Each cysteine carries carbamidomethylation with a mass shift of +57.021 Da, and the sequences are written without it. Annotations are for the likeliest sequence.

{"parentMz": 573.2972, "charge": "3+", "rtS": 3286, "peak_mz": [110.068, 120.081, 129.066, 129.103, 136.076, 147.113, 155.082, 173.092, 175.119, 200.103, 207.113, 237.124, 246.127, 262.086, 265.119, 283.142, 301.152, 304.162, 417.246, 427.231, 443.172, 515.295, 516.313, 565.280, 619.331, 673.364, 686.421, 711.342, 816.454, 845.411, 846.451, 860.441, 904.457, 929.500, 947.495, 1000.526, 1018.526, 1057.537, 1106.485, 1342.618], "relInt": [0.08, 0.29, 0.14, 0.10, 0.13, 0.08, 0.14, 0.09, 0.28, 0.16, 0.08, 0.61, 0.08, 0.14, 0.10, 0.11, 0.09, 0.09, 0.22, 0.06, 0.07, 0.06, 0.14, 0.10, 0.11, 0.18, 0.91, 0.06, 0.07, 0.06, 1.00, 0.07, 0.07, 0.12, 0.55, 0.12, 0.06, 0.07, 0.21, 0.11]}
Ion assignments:
| m/z | ion |
|---|---|
| 175.12 | y1 |
| 283.14 | b6-NH3++ |
| 565.28 | b6-NH3 |
| 304.16 | y5++ |
| 711.34 | b7 |
Ranking:
  RGGDPVELSSLAHSHR [about even, 60%]
Likely also present: AGATCIGVIER/2 at m/z 573.80, with b2 129.07, b3 200.10, b4 301.15, y3 417.25, y4 516.31, y6 686.42, y7 846.45, y8 947.50

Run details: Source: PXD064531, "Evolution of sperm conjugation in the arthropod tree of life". Conditions of this sample: organism: Cuerna striata; material: spermatostyles (pooled from several males); extract: SDS-PAGE gel slice, in-gel tryptic digest; fraction: gel slice 2. enzyme=trypsin. Run on Orbitrap Fusion Lumos.